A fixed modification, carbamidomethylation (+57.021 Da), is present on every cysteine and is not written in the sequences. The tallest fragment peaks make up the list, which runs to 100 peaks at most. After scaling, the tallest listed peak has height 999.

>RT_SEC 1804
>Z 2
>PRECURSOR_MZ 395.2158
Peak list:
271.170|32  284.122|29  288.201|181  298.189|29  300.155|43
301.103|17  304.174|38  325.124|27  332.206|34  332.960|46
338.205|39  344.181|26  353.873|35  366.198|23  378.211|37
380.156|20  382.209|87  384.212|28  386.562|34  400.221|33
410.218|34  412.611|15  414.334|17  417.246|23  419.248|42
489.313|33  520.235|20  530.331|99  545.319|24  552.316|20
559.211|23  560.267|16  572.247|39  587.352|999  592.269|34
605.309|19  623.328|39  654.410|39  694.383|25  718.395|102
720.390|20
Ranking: {"AMGLELR": 0.99}
Elemental formula: C33H60N10O10S
Theoretical neutral mass: 788.4215 Da
Mass error: -5.6 ppm
Intensity explained: 59%
Backbone bonds with an ion: 5 of 6
Identified fragments:
- 288.201: y2
- 300.155: internal GLE
- 400.221: y3-NH3
- 417.246: y3
- 530.331: y4
- 587.352: y5
- 718.395: y6

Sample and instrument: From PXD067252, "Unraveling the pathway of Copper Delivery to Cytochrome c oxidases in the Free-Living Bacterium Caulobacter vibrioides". The sample analysed here came from Caulobacter vibrioides NA1000. Experimental condition: strain: NA1000; material: whole cells. Proteins were cut into peptides with trypsin. The spectra were recorded on timsTOF Pro.